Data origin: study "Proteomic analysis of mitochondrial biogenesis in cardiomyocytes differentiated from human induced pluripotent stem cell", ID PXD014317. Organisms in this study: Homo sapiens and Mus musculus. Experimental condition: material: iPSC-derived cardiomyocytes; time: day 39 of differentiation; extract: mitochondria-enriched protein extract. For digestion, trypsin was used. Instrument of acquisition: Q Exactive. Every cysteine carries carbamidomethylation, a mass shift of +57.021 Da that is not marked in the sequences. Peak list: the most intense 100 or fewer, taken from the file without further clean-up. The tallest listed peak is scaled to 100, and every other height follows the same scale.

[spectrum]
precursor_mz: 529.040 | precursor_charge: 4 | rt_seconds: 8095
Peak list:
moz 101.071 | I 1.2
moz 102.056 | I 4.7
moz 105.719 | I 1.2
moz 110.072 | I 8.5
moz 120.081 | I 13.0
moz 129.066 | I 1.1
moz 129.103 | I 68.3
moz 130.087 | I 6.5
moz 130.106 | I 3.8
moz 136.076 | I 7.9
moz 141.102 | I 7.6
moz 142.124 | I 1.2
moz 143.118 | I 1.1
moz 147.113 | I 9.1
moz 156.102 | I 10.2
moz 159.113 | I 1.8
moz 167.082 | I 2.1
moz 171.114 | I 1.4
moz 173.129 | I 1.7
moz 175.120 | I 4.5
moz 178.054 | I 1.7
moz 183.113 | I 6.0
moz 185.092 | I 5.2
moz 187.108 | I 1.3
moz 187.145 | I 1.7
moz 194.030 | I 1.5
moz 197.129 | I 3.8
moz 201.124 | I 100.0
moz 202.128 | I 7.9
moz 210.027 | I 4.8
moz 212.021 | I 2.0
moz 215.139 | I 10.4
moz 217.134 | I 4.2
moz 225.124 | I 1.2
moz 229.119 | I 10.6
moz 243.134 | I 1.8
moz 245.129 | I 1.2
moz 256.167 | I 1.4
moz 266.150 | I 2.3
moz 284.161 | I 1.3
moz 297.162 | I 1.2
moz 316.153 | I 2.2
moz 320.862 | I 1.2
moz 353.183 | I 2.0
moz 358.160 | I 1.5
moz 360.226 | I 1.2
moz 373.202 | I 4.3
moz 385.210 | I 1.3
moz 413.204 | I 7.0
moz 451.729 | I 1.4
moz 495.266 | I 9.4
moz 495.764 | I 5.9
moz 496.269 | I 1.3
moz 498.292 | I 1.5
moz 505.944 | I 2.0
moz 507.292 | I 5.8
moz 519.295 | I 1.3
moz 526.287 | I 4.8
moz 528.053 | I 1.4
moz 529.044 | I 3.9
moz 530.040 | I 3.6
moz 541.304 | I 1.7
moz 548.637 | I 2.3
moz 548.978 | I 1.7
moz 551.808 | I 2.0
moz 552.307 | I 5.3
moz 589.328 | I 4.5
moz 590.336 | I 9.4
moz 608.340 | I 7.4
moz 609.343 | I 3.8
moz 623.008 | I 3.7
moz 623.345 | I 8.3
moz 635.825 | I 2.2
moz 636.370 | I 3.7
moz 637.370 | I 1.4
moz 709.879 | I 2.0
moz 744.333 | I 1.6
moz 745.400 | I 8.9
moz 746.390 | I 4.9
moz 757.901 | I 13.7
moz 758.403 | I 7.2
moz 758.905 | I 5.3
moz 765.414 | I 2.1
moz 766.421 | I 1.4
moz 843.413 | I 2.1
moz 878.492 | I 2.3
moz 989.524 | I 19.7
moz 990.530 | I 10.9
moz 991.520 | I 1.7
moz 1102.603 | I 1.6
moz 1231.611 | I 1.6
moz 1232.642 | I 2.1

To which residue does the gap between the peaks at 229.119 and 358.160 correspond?
Between the peaks lies a gap of 129.041, matching glutamate (E), for which the residue mass is 129.043.

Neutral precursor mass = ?
Multiplying (m/z − 1.00728) by 4 gives a neutral mass of 2112.131 Da.

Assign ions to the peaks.
- 201.124: a2
- 129.103: y1-H2O
- 989.524: y8
- 757.901: y13++
- 120.081: F immonium
- 990.530: y8 iso1
- 229.119: b2
- 215.139: internal IE-CO
- 495.266: y8++
- 590.336: y5-H2O
- 147.113: y1
- 745.400: y6
- 110.072: H immonium
- 623.345: internal PSVELP
- 202.128: a2 iso1
- 608.340: y5
- 758.403: y13++ iso1
- 413.204: internal PSVE
- 130.087: y1-NH3
- 495.764: y8++ iso1
- 507.292: y4
- 758.905: y13++ iso2
- 185.092: internal PS
- 526.287: internal PSVEL
- 102.056: E immonium
- 373.202: y6++
- 217.134: internal PF-CO
- 130.106: y1-H2O iso1
- 609.343: y5 iso1
- 266.150: internal PSV-H2O
- 878.492: y15++
- 316.153: internal SVE
- 167.082: internal PS-H2O
- 765.414: b7-H2O
- 551.808: y9++
- 243.134: internal IE
- 159.113: internal SV-CO
- 1102.603: y9
- 358.160: b3
- 766.421: b7-H2O iso1
- 187.108: internal SV
- 496.269: y8++ iso2
- 284.161: internal PSV
- 245.129: internal PF
- 360.226: y3
- 225.124: internal IE-H2O

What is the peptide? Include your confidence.
DIEIKPSVELPFHTFNVK
Reliability: confident

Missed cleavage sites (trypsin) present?
None.